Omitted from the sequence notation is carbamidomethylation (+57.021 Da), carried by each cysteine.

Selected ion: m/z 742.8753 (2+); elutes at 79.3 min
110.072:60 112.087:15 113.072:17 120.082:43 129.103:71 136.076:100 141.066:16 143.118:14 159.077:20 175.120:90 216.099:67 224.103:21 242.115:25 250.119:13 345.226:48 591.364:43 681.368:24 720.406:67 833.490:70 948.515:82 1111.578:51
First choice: GTTNYDIEFVGIR
Certainty: 0.99
Modified residues: none
Molecular formula: C66H101N17O22
Theoretical neutral mass: 1483.7307 Da
Precursor mass error: +3.6 ppm
Cleavages seen: 8 of 12
Source protein: ATP-dependent 6-phosphofructokinase (pfkA, A0A147F7V4)
Neutral mass: 1483.736 Da
Order taken from the database: G1-T2, T3-N4, F9-V10, G11-I12
Peaks accounted for: 112.087 = imm(R-17), 120.082 = imm(F), 136.076 = imm(Y), 141.066 = b_2-18, 159.077 = b_2, 175.120 = y_1, 216.099 = internal TN, 242.115 = b_3-18, 345.226 = y_3, 591.364 = y_5, 720.406 = y_6, 833.490 = y_7, 948.515 = y_8, 1111.578 = y_9

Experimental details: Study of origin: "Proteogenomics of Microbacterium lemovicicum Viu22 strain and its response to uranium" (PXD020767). Material from Microbacterium sp. LEw-1055 was analysed. Recorded for this sample: strain: Viu22. The digesting enzyme was trypsin. These spectra were measured on Q Exactive HF.